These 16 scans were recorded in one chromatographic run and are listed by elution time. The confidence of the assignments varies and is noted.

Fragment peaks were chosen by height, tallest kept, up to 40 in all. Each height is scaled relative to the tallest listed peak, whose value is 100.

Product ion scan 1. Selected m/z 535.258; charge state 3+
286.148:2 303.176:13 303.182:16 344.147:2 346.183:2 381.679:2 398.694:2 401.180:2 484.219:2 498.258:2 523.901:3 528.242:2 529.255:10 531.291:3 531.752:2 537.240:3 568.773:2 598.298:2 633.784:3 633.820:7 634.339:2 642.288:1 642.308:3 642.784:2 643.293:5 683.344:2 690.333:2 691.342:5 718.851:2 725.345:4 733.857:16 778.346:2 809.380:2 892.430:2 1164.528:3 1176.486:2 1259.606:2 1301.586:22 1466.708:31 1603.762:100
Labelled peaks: y2-NH3 (286.148), y2 (303.176), internal DLD (344.147), y3-NH3 (401.180), b9-H2O^2+ (528.242), parent-H2O^3+ (529.255), y4 (531.291), y8-NH3^2+ (531.752), b9^2+ (537.240), b11-H2O^2+ (642.288), b11-NH3^2+ (642.784), y11^2+ (690.333), y12-NH3^2+ (725.345), y12^2+ (733.857), b7-NH3 (778.346), y6 (809.380), b11 (1301.586), y12 (1466.708), parent (1603.762)
Proposed peptide: HSNVSNRYDLDQR 0.90
Elemental formula: C65H102N24O24
Order taken from the database: N3-R7, Y8-D9, L10-D11, Q12-R13

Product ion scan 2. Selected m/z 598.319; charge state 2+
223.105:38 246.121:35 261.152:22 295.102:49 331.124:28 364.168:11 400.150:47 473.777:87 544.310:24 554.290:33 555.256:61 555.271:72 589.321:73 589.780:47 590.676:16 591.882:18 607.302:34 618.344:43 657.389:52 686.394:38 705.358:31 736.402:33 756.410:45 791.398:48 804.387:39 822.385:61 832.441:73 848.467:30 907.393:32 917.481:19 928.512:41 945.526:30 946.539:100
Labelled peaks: a2 (223.105), y2 (261.152), y5 (589.321), b5 (607.302), b7-H2O (804.387), b7 (822.385), y7 (832.441), y8-NH3 (928.512), y8 (945.526)
Proposed peptide: SYLKDNTINK 0.99
Elemental formula: C52H86N14O18
Order taken from the database: S1-Y2, K4-D5, N6-T7, N9-K10

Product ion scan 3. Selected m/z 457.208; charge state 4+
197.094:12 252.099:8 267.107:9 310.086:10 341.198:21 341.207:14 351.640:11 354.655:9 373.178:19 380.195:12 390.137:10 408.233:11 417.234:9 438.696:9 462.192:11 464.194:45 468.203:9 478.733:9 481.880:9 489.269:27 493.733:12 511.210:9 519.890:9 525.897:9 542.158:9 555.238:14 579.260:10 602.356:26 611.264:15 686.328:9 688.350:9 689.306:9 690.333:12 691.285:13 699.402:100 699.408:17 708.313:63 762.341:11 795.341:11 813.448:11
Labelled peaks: y5^2+ (354.655), internal HLE (380.195), b8-H2O^2+ (438.696), y3 (464.194), y9-NH3^2+ (579.260), y4 (611.264), y5-NH3 (691.285), y5 (708.313), y6 (795.341)
Proposed peptide: NQSGQHLEHSPFC[Carbamidomethyl]ER 0.90
Elemental formula: C75H112N26O26S
Order taken from the database: N1-H9, C13-R15

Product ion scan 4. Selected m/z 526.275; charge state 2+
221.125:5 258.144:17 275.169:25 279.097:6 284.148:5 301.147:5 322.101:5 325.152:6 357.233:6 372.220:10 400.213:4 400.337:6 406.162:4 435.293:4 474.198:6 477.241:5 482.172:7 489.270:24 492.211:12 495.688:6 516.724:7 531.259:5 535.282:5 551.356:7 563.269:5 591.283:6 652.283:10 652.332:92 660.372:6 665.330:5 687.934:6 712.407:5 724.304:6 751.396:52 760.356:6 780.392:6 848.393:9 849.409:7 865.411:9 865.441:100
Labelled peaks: y2-NH3 (258.144), y2 (275.169), internal YD (279.097), b3 (301.147), b4 (400.213), y4 (489.270), internal NVYD (492.211), y5 (652.332), y6 (751.396), b7-NH3 (760.356), y7 (865.441)
Proposed peptide: SVNVYDVQK 0.99
Elemental formula: C46H74N12O16
Order taken from the database: S1-V2, D6-V7, Q8-K9

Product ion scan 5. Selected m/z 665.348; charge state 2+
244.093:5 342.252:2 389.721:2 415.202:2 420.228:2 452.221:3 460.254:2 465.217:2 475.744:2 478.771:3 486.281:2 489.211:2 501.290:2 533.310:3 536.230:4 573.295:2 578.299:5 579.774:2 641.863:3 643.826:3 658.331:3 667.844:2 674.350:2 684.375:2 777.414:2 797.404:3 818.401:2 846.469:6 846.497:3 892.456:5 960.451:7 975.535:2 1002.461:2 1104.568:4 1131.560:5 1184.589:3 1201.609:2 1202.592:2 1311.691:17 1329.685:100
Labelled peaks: b5 (533.310), y4-NH3 (536.230), b8 (892.456), y7 (960.451), y10 (1201.609), parent (1329.685)
Proposed peptide: KAGLYMIDQYK 0.90
Elemental formula: C61H96N14O17S
Order taken from the database: A2-L4, M6-D8, Q9-K11

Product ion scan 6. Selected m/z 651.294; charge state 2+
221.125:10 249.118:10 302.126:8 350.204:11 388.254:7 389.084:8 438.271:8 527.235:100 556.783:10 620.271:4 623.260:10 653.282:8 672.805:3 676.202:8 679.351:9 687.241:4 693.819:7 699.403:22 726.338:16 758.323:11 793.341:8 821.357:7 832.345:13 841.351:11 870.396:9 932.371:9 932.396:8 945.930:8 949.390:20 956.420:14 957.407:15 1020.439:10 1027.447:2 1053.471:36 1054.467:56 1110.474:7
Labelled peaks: a2 (221.125), y8^2+ (527.235), b5-H2O (620.271), y6 (793.341), y7 (956.420), y8 (1053.471)
Proposed peptide: TFPYEDC[Carbamidomethyl]TIR 0.90
Elemental formula: C57H84N14O19S
Order taken from the database: T1-F2, E5-R10

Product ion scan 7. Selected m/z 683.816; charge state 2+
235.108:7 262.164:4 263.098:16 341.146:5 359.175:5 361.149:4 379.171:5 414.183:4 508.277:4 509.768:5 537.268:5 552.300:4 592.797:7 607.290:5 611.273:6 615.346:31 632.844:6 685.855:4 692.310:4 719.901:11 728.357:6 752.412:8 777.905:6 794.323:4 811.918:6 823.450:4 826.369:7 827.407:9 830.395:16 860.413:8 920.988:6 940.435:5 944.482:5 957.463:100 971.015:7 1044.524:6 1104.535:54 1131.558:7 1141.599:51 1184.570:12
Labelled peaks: a2 (235.108), b2 (263.098), internal PNE (341.146), y6-H2O (728.357), y7 (860.413), y8-NH3 (940.435), y8 (957.463), y9 (1104.535)
Proposed peptide: DFFPNENNELK 0.90
Elemental formula: C61H87N15O21
Order taken from the database: D1-F2, N5-K11

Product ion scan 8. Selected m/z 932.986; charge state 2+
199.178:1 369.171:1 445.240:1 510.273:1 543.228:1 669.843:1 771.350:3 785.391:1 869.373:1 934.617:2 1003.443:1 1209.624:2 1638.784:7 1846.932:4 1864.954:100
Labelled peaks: a2 (199.178), y11^2+ (669.843), b8 (771.350), y10 (1209.624), y15 (1638.784), parent (1864.954)
Proposed peptide: LLGGGEEDTIEFTIDKK 0.90
Elemental formula: C82H133N19O30
Order taken from the database: G3-E6, T9-K17

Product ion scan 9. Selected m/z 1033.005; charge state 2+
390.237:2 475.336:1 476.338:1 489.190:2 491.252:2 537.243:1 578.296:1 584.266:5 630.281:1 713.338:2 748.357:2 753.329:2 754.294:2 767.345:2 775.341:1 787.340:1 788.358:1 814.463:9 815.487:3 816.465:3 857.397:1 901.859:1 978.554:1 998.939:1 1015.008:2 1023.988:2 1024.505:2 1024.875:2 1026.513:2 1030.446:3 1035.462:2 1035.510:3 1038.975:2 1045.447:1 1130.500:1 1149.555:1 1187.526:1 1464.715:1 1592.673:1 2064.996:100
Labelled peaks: b6-H2O (584.266), b7 (788.358), y7 (814.463), parent-H2O^2+ (1023.988), parent (2064.996)
Proposed peptide: LDGSTQWQDGYPNELTIK 0.60; else none of these 0.40

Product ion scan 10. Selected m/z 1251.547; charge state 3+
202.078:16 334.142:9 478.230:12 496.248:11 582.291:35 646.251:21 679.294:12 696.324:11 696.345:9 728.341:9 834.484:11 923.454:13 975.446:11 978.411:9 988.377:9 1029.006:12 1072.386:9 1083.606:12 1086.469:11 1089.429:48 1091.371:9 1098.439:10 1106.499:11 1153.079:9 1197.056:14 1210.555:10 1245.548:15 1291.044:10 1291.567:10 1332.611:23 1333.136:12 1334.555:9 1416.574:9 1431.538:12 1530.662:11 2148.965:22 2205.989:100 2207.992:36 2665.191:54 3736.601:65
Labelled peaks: b3-H2O (334.142), y4-NH3 (478.230), y5 (582.291), b5 (646.251), y6-NH3 (679.294), y6 (696.324), y8 (923.454), b9-NH3 (1072.386), b9 (1089.429), y23^2+ (1210.555), parent-H2O^3+ (1245.548), y25^2+ (1332.611), b12-NH3 (1431.538), y20 (2148.965), y21 (2205.989)
Proposed peptide: TSYMYSNNQPFDVGSNNMGSGVQTSYNINSGYQK 0.60; else none of these 0.40

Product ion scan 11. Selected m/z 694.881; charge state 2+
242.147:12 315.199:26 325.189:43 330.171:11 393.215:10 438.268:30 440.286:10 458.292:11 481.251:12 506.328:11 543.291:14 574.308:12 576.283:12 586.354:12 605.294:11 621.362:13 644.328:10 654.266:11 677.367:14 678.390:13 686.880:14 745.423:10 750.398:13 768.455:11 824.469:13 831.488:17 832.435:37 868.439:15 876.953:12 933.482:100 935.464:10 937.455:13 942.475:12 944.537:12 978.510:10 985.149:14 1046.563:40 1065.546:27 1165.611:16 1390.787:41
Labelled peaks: b3 (242.147), b4-H2O (325.189), b5-H2O (438.268), y11^2+ (574.308), y8 (832.435), y9 (933.482), y10 (1046.563)
Proposed peptide: GALTITGNLGNVMK 0.90
Elemental formula: C59H105N17O19S
Order taken from the database: G1-L3, G7-K14

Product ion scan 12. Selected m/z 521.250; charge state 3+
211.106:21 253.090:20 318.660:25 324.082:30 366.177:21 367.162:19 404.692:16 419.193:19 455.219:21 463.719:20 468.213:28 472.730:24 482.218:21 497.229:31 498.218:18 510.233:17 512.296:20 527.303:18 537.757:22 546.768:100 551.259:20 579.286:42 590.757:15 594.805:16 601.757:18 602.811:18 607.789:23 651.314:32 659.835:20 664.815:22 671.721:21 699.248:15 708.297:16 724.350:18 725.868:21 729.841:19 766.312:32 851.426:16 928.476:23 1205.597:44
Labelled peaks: y8-H2O^2+ (463.719), y8^2+ (472.730), y9-NH3^2+ (537.757), y5 (579.286), y10^2+ (602.811), y11-NH3^2+ (651.314), y11^2+ (659.835), y12^2+ (724.350)
Proposed peptide: NENLFDHLMEATK 0.90
Elemental formula: C67H104N18O23S
Order taken from the database: L4-F5, D6-L8, M9-K13

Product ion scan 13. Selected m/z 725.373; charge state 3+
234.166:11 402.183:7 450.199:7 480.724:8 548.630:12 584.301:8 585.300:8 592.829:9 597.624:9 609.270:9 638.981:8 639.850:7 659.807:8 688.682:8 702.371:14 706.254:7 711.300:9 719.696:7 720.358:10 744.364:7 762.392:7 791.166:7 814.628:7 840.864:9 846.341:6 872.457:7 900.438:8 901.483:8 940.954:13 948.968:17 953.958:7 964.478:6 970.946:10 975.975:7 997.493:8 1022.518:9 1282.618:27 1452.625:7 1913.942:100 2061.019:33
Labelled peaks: y10^2+ (584.301), parent-NH3^3+ (719.696), b7-NH3 (762.392), b17^2+ (940.954), y17-NH3^2+ (948.968), y18-NH3^2+ (1022.518), y11 (1282.618), y17 (1913.942), y18 (2061.019)
Proposed peptide: IFNGTFVIDGEEKETSLFK 0.90
Elemental formula: C100H152N22O32
Order taken from the database: N3-I8, G10-L17, F18-K19

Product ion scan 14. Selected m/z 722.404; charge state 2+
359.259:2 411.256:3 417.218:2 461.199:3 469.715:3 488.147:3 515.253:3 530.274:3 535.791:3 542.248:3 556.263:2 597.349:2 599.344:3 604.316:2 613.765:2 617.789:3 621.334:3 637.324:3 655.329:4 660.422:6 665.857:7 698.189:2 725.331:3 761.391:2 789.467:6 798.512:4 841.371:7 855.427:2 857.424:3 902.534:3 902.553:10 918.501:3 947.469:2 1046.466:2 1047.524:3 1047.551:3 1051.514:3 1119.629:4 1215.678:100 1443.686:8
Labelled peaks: y3 (359.259), b5 (542.248), internal PSEIE (556.263), y11-H2O^2+ (599.344), b6-H2O (637.324), b6 (655.329), y6 (660.422), y12^2+ (665.857), y7 (789.467), y8 (902.553), y11 (1215.678)
Proposed peptide: LDPSEIESITVLK 0.99
Elemental formula: C64H110N14O23
Order taken from the database: P3-E5, S8-T10, V11-K13

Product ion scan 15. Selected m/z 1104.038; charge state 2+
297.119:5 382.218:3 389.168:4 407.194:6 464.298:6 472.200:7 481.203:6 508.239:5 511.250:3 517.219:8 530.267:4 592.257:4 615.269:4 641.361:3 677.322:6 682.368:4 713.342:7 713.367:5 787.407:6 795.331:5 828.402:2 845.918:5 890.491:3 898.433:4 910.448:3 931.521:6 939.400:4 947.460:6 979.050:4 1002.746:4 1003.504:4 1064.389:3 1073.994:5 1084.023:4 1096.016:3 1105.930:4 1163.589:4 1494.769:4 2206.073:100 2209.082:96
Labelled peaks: b4 (389.168), b5 (517.219), b7 (713.342), y15^2+ (845.918), b9 (898.433)
Proposed peptide: TTEGQPVGQFYGYVTDGLFK 0.60; else none of these 0.40

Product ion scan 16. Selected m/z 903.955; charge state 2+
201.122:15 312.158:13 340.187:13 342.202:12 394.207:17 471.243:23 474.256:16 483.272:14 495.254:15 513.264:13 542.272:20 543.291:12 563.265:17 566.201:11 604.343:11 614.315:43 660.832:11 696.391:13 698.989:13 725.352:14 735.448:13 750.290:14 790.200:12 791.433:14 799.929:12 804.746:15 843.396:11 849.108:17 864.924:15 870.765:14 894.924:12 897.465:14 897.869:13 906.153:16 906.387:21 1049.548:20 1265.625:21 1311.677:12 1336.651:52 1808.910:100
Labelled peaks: a2 (201.122), b3 (342.202), b4 (471.243), b5 (542.272), y9 (1049.548), y11 (1265.625), y12 (1336.651)
Proposed peptide: DILEADTDFIDEIGLK 0.90
Elemental formula: C80H127N17O30
Order taken from the database: D1-L3, D6-T7, D8-K16

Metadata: organism=Flavobacterium johnsoniae. Recorded for this sample: medium: CYE medium. Digestion of the proteins employed trypsin. The experiment used timsTOF Pro as its mass spectrometer.